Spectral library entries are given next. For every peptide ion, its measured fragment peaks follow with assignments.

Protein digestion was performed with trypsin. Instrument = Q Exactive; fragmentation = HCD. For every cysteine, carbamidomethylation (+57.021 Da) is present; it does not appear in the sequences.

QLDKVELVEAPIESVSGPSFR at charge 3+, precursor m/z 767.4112
[165.069,35]
[169.097,21]
[175.119,21] y1
[177.102,28]
[183.149,37]
[211.144,23]
[233.165,14]
[276.103,34]
[276.135,14]
[340.188,22] int PIE
[375.202,23] y7 2+
[409.211,12]
[472.256,11]
[488.290,14]
[506.274,19] y4
[551.775,14]
[552.276,54]
[552.777,56]
[563.297,59] y5
[588.305,43] y11 2+
[629.358,15]
[636.321,14]
[636.822,29]
[650.326,100] y6
[664.872,34]
[671.352,12]
[749.392,43] y7
[771.401,34]
[772.403,38]
[784.431,14]
[809.452,11] b7-NH3
[826.477,12] b7
[836.429,54] y8
[843.958,11]
[844.465,19]
[862.478,16]
[901.456,18]
[925.540,13] b8
[929.515,17]
[933.516,14]
[934.463,36]
[957.481,20]
[958.481,29]
[959.524,28]
[960.534,33]
[965.469,55] y9
[991.486,29]
[1028.525,13]
[1029.518,23]
[1046.568,14]
[1047.561,23]
[1061.575,24]
[1078.551,19] y10
[1079.540,14]
[1103.548,20]
[1104.549,26]
[1108.598,17] b10-NH3
[1125.617,38] b10
[1160.633,12]
[1175.606,69] y11
[1231.683,15]
[1256.699,28]
[1257.704,71]
[1272.639,12]
Certainty: 99%

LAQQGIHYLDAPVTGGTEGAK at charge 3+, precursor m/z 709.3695
[147.113,17] y1
[157.134,36] a2
[169.134,42]
[173.128,15]
[175.119,33]
[185.128,31] b2
[187.071,14]
[187.145,24]
[197.129,31]
[200.139,20] y2-H2O
[201.123,15] y2-NH3
[215.139,22]
[226.155,29]
[228.134,25]
[235.108,15]
[244.093,13]
[254.150,18]
[276.134,15]
[280.105,13]
[299.171,28] int QGI
[411.223,17]
[449.737,15] y10-H2O 2+
[455.224,18]
[458.741,42] y10 2+
[562.287,23] y6
[574.296,20]
[602.327,14]
[619.306,45] y7
[674.330,15]
[691.359,15]
[700.342,25]
[700.877,15]
[720.352,100] y8
[738.351,13]
[780.430,19]
[792.405,18]
[819.421,32] y9
[833.432,15]
[849.436,26]
[888.445,19]
[889.443,20]
[905.417,16]
[905.906,14]
[907.471,14]
[916.476,58] y10
[937.419,23]
[938.434,17]
[949.480,14]
[950.469,28]
[962.974,22] y19-NH3 2+
[976.472,14]
[987.507,20] y11
[1001.538,14]
[1007.008,15] y20 2+
[1021.513,24]
[1023.512,65]
[1026.507,16]
[1098.533,13]
[1102.535,19] y12
[1119.519,14]
[1122.587,16]
[1139.586,17] b10
[1191.610,14]
[1210.624,45] b11
Certainty: 99%